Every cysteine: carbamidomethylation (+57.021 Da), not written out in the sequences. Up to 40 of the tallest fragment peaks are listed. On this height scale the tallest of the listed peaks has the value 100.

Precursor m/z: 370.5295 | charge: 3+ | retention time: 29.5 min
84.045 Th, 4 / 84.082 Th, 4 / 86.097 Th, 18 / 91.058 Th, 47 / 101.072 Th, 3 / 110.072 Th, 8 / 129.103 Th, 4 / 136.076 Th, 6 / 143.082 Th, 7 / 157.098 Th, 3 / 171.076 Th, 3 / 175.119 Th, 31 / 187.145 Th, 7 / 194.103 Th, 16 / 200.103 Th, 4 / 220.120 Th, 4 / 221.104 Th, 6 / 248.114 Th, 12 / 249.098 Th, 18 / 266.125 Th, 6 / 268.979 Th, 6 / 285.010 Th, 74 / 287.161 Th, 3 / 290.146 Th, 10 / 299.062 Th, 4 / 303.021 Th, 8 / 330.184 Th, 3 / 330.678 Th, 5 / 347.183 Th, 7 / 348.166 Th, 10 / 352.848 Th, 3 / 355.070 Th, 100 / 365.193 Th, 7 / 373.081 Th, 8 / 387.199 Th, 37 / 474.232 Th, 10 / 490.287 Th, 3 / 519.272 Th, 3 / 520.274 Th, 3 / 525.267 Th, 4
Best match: QHVLGTSPDR - firm
PTMs: none; Bonds covered: 6 of 9; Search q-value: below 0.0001; Protein: Protein THEM6 (Them6, Q80ZW2); Protein positions: 153-162
Assigned peaks:
- y1, 175.119
- y2, 290.146
- y3, 387.199
- y3++, 194.103
- y4, 474.232
- b2, 266.125
- b3, 365.193
- b2-H2O, 248.114
- b2-NH3, 249.098
- b3-H2O, 347.183
- b3-NH3, 348.166
- a1, 101.072
- Q-NH3 immonium, 84.045
- L/I immonium, 86.097
- H immonium, 110.072

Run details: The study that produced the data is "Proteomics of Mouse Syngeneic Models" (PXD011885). Sample: Mus musculus. The sample: strain: RENCA; tumor type: renal cancer; extract: membrane-enriched fraction. Proteolysis: trypsin. Instrument: Q Exactive; fragmentation: HCD.